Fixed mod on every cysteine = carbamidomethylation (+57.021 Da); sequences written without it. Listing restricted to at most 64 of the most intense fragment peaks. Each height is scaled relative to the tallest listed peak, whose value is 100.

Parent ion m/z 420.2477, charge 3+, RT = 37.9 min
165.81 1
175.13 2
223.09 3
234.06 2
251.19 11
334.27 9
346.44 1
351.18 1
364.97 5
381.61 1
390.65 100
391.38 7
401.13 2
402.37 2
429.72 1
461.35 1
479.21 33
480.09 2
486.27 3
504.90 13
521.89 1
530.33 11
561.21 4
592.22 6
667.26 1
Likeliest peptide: HLLDIHELLR (prob. 0.99)
Mods: none; Formula: C57H95N17O15; Calculated monoisotopic mass: 1257.7194 Da; Error: +1.5 ppm; Cleavages seen: 8 of 9
Matched peaks: 175.13: y1; 251.19: b2; 334.27: y5++; 364.97: b6++; 390.65: y6++; 401.13: y3; 479.21: b4; 480.09: b4 iso1; 486.27: b8++; 504.90: y8++; 530.33: y4; 561.21: y9++; 592.22: b5

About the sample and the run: Organism of origin: Akkermansia muciniphila ATCC BAA-835. Conditions of this sample: strain: Muc T (ATCC BAA-835); material: cells; genotype: wild type; medium: basal medium with 0.5% purified mucin; time: 15 h. Protein digestion was performed with trypsin. Precursors were fragmented using CID; instrument: LTQ Orbitrap. Expect fragment mass errors of up to 0.5 m/z.